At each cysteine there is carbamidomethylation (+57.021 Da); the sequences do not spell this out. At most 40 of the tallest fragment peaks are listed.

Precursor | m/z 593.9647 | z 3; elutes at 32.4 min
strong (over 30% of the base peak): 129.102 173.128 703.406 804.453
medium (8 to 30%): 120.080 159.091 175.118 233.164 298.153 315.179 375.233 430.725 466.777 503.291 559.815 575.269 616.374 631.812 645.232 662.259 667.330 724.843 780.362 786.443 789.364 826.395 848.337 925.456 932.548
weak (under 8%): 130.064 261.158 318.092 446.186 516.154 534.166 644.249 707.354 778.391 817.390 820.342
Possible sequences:
- KSDDTDWKTSIQSLR (almost certain)
Chemical formula: C75H122N22O28
Calculated mass: 1778.8799 Da
Mass error: -4.3 ppm
Intensity explained: 56%
Backbone bonds with an ion: 10 of 14
Species: Homo sapiens
Fragment ions:
y_1 175.12
y_3 375.23
y_4 503.29
y_5 616.37
y_6 703.41
y_7 804.45
y_8 932.55
y_8²⁺ 466.78
y_9²⁺ 559.82
y_14²⁺ 826.40
b_4 446.19
b_6 662.26
b_7 848.34
y_7-H2O 786.44
y_14-H2O²⁺ 817.39
b_6-H2O 644.25
b_6-NH3 645.23
a_7 820.34
int. WK 315.18
int. SDD 318.09
immonium W 159.09

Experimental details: The sample was obtained from Homo sapiens. Sample conditions: clinical group: histologically normal; time: fetal; material: heart; extract: basic reversed-phase peptide fractionation; method: basic reversed-phase fractionation, LTQ Orbitrap Elite; fraction: 18. The protein sample was treated with trypsin for digestion. The data were collected using HCD fragmentation.